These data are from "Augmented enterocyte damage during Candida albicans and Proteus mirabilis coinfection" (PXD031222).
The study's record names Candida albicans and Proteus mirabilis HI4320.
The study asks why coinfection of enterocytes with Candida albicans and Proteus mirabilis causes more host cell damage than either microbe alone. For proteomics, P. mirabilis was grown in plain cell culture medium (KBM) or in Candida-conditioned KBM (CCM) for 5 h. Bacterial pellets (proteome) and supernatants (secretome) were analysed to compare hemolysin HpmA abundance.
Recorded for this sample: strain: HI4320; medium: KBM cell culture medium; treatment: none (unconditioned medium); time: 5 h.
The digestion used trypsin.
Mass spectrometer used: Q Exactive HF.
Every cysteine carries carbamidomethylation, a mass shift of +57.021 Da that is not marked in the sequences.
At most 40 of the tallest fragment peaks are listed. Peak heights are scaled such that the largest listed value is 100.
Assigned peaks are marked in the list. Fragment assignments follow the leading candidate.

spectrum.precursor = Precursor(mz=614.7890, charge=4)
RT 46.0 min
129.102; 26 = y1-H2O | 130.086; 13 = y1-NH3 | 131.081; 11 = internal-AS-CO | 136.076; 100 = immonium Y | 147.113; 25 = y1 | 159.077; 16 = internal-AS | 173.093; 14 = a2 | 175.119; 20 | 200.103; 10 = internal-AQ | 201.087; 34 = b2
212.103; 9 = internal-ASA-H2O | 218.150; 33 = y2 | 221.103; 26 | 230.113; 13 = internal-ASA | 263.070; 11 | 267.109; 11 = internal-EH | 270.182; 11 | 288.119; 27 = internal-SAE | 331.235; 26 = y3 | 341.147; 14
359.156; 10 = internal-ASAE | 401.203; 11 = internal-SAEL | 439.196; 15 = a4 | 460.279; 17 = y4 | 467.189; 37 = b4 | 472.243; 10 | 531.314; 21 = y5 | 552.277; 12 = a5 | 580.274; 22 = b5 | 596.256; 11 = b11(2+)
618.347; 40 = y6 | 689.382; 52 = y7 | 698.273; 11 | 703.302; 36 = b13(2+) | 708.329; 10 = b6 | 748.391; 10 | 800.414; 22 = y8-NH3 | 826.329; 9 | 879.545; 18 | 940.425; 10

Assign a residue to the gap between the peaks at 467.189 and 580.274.
The gap comes to 113.085. The residue that fits is leucine or isoleucine (L/I), residue mass 113.084.

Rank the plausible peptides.
AEEHIQSSHGDVDYAQASAELAK
Probability correct: 99%

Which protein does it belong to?
ATP synthase epsilon chain (atpC, B4F0E8, Proteus mirabilis), residues 103 to 125.

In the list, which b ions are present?
b2, b4, b5, b6, b11 and b13.

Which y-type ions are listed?
y1, y2, y3, y4, y5, y6 and y7.